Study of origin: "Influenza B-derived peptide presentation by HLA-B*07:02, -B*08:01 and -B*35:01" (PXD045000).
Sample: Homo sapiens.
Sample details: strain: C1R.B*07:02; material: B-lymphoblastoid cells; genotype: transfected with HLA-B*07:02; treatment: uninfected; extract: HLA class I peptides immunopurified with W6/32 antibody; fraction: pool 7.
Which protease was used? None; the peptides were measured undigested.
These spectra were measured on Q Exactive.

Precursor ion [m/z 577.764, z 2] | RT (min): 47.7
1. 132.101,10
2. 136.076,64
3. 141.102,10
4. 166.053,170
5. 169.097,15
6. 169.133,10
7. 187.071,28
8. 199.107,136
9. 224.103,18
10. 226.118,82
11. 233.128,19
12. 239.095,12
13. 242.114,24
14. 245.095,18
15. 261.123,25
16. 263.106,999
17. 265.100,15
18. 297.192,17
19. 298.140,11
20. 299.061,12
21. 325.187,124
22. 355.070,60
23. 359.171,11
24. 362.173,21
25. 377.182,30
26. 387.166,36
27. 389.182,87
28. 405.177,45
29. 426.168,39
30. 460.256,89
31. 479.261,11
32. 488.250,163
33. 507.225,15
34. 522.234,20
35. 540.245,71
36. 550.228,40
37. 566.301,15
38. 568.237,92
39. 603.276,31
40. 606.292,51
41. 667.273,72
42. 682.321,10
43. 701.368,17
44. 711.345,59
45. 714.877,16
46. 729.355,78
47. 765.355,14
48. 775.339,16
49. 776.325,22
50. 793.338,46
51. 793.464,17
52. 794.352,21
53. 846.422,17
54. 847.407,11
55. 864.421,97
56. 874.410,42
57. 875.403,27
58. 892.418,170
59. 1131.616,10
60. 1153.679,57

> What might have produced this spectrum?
{"YPQVPGSYPM[Oxidation]": 0.99}

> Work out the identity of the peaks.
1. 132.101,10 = n/a
2. 136.076,64 = immonium Y
3. 141.102,10 = n/a
4. 166.053,170 = y1
5. 169.097,15 = n/a
6. 169.133,10 = n/a
7. 187.071,28 = n/a
8. 199.107,136 = y2-CH4SO
9. 224.103,18 = internal PGS-H2O
10. 226.118,82 = internal PQ
11. 233.128,19 = a2
12. 239.095,12 = n/a
13. 242.114,24 = internal PGS
14. 245.095,18 = y2-H2O
15. 261.123,25 = b2
16. 263.106,999 = y2
17. 265.100,15 = n/a
18. 297.192,17 = n/a
19. 298.140,11 = n/a
20. 299.061,12 = n/a
21. 325.187,124 = internal PQV
22. 355.070,60 = n/a
23. 359.171,11 = n/a
24. 362.173,21 = y3-CH4SO
25. 377.182,30 = n/a
26. 387.166,36 = n/a
27. 389.182,87 = b3
28. 405.177,45 = internal PGSY
29. 426.168,39 = y3
30. 460.256,89 = a4
31. 479.261,11 = internal PQVPG
32. 488.250,163 = b4
33. 507.225,15 = n/a
34. 522.234,20 = n/a
35. 540.245,71 = n/a
36. 550.228,40 = n/a
37. 566.301,15 = n/a
38. 568.237,92 = n/a
39. 603.276,31 = y6-CH4SO
40. 606.292,51 = n/a
41. 667.273,72 = y6
42. 682.321,10 = n/a
43. 701.368,17 = n/a
44. 711.345,59 = b7-H2O
45. 714.877,16 = n/a
46. 729.355,78 = b7
47. 765.355,14 = n/a
48. 775.339,16 = n/a
49. 776.325,22 = n/a
50. 793.338,46 = n/a
51. 793.464,17 = n/a
52. 794.352,21 = n/a
53. 846.422,17 = n/a
54. 847.407,11 = n/a
55. 864.421,97 = a8
56. 874.410,42 = b8-H2O
57. 875.403,27 = n/a
58. 892.418,170 = b8
59. 1131.616,10 = n/a
60. 1153.679,57 = n/a

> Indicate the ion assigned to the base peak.
The peak at m/z 263.106 is y2: the last 2 residues (PM), charge 1+.

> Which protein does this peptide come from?
RNA-binding protein EWS (EWSR1, Q01844), residues 172 to 181.